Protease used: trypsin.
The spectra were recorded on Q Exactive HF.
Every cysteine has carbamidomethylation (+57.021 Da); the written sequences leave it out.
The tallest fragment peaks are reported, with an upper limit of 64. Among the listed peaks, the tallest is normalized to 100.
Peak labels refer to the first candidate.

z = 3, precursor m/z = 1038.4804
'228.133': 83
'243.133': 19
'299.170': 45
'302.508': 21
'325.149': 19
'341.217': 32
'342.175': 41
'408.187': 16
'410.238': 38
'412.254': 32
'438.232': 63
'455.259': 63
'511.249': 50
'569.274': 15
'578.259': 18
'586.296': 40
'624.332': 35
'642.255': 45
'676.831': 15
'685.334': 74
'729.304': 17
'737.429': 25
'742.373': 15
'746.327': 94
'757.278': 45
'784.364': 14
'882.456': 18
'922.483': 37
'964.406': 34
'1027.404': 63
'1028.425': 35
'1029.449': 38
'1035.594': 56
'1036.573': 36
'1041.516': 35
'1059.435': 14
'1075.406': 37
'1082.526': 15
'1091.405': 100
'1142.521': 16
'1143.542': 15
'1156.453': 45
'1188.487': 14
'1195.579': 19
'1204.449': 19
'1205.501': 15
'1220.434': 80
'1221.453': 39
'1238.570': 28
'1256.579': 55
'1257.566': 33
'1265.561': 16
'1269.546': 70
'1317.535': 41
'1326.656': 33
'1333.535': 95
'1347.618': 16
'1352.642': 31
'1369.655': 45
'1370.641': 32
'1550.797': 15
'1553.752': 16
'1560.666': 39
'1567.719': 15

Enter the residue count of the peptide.
Its length is 27 residues.

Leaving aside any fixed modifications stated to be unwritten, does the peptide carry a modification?
Yes. Present: oxidation on M24 and oxidation on M26.

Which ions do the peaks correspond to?
408.187 y3; 642.255 y5; 757.278 y6; 1091.405 y9; 1220.434 y10; 1333.535 y11; 1560.666 y13; 228.133 b2; 342.175 b3; 455.259 b4; 586.296 b5; 746.327 b6; 1029.449 b9; 1142.521 b10; 1256.579 b11; 1369.655 b12; 1553.752 b14; 578.259 y5-CH4SO; 1027.404 y9-CH4SO; 1156.453 y10-CH4SO; 325.149 b3-NH3; 438.232 b4-NH3; 569.274 b5-NH3; 729.304 b6-NH3; 1238.570 b11-H2O; 1352.642 b12-NH3; 243.133 int. IE; 299.170 int. LAN; 341.217 int. LNI; 412.254 int. NILA; 511.249 int. PEGLN; 624.332 int. PEGLNI

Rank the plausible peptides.
QVNIMCPEGLNILANIIEGNYDSM[+15.9949]NM[+15.9949]K
Confidence: 0.90

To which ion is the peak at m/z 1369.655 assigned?
m/z 1369.655, ion b12, the first 12 residues (QVNIMCPEGLNI), charge 1+.

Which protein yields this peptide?
Uncharacterized protein (A0A7M7TCF4), residues 370 to 396.

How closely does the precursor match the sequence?
Compared with the calculated m/z (1038.4852), the error amounts to -4.6 ppm.